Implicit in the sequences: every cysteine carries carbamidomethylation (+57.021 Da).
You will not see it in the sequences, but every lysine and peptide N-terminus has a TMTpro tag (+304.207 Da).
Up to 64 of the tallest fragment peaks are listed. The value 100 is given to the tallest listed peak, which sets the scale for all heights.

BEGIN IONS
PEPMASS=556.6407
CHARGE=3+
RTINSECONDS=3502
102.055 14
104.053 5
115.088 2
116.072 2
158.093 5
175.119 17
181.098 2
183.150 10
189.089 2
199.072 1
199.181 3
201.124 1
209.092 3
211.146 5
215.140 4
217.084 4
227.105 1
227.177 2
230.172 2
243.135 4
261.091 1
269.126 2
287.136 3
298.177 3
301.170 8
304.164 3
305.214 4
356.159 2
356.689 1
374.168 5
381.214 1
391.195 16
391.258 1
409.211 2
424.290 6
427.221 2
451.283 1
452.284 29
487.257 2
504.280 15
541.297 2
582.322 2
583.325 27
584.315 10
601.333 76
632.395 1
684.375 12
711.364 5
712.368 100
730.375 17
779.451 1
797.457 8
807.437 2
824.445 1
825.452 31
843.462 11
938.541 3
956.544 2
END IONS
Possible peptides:
- FMELLEPLSER: 99%
Mods: only the fixed ones
Intensity explained: 92%
Bond coverage: 10 of 10
Neutral mass: 1666.900 Da
Order taken from the database: none
Peak identities: 712.368 b(3), 601.333 y(5), 825.452 b(4), 452.284 b(1), 583.325 b(2), 175.119 y(1), 730.375 y(6), 391.195 y(3), 504.280 y(4), 102.055 immonium E, 684.375 a(3), 843.462 y(7), 183.150 internal PL-CO, 301.170 y(5)++, 797.457 a(4), 424.290 a(1), 374.168 y(3)-NH3, 104.053 immonium M, 211.146 internal PL, 158.093 y(1)-NH3, 217.084 internal SE, 305.214 cleaved tag, 243.135 internal EL, 215.140 internal EL-CO, 298.177 internal PLS, 199.181 internal LL-CO, 938.541 b(5), 209.092 internal EP-H2O, 304.164 y(2), 287.136 y(2)-NH3, 807.437 b(4)-H2O, 189.089 internal SE-CO, 956.544 y(8), 487.257 y(4)-NH3, 427.221 internal EPLS, 227.177 internal LL, 261.091 internal ME, 356.689 y(6)-H2O++, 227.105 internal EP, 199.072 internal SE-H2O, 201.124 internal LS

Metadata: Organism(s): Mus musculus. Recorded for this sample: material: medial prefrontal cortex. Protease: trypsin. The instrument was Orbitrap Fusion Lumos.